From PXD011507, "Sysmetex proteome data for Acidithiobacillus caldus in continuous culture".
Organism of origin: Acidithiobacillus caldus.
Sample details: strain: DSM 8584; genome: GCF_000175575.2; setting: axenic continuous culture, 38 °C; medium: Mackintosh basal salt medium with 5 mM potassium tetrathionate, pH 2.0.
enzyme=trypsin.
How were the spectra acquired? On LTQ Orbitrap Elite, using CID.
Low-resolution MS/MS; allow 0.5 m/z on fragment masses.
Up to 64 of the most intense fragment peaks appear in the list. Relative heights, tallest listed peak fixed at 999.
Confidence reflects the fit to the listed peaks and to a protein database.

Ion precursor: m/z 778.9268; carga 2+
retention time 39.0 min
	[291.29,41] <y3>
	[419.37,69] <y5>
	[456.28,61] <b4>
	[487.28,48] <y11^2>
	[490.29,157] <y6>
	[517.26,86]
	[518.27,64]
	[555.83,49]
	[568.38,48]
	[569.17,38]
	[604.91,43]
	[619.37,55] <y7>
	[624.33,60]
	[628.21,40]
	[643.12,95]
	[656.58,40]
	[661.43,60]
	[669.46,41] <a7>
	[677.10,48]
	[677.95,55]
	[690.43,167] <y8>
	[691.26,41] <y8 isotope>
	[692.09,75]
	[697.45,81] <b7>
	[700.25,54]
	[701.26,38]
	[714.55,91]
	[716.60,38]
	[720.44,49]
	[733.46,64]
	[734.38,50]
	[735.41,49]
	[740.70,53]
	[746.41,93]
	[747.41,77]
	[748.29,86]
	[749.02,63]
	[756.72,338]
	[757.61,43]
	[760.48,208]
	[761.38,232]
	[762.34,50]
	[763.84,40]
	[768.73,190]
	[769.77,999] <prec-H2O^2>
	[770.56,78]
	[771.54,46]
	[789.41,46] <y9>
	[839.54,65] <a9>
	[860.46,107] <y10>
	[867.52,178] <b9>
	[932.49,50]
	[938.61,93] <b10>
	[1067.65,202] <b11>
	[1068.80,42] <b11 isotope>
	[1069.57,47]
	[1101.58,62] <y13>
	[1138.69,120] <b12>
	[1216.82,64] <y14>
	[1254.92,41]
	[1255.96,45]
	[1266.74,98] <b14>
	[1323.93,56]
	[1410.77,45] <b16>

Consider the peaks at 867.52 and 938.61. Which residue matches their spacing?
A gap of 71.09 fits alanine (A), residue mass 71.04.

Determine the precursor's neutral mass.
Using (m/z − 1.00728) × 2, the mass is 1555.839 Da.

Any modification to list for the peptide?
None.

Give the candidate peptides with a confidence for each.
#1 ALRDGAIAVAEAGAGSK (confidence 99%)

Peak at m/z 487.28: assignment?
Assignment for m/z 487.28: y11^2, i.e. the last 11 residues (IAVAEAGAGSK), charge 2+.

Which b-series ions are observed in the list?
b4, b7, b9, b10, b11, b12, b14 and b16.

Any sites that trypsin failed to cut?
Cleavage did not occur after R3; the total is 1.

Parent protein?
Transketolase (BAE27_14065, A0A1E7YJG0), residues 589 to 605 (shared; other genes: 1).